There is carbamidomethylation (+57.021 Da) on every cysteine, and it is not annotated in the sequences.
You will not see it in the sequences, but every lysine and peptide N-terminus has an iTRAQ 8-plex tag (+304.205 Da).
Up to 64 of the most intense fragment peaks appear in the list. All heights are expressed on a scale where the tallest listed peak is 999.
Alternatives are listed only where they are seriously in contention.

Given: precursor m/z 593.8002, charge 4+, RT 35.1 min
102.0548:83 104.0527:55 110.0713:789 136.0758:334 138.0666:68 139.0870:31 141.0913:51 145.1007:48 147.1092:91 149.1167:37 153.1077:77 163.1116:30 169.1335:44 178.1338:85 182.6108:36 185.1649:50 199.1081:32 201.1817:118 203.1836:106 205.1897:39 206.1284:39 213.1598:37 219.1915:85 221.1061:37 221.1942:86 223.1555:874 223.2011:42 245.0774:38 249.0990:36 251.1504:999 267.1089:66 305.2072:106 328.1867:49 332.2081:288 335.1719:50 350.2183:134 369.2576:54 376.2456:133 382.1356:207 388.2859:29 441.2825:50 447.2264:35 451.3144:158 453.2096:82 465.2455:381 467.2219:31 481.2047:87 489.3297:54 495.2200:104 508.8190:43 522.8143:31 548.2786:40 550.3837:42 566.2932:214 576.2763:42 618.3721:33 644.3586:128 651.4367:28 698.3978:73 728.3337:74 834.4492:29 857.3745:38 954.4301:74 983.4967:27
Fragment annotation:
728.3337,y5
857.3745,y6
954.4301,y7
369.2576,b1++
441.2825,b3++
522.8143,b4++
644.3586,b6++
102.0548,imm(E)
104.0527,imm(M)
136.0758,imm(Y)
Best candidate: KSGYQDMPEYENFR (strong)
Chemical formula: C91[13C]14H158N26[15N]2O32S | Calculated mass: 2371.1728 Da | Cleavages seen: 7 of 13 | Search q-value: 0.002 | Order not shown by the fragments: S2-G3, Q5-D6, Y10-R14

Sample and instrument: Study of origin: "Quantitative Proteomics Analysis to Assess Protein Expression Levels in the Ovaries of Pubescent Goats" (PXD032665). Source species: Capra hircus. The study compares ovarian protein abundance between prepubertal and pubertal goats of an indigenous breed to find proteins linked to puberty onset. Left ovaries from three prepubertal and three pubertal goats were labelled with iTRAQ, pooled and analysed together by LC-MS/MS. Experimental condition: strain: Anhui white goat; material: ovary; itraq mix: prepubertal and pubertal ovaries. Proteolytic enzyme: trypsin. Mass spectrometer: Q Exactive HF.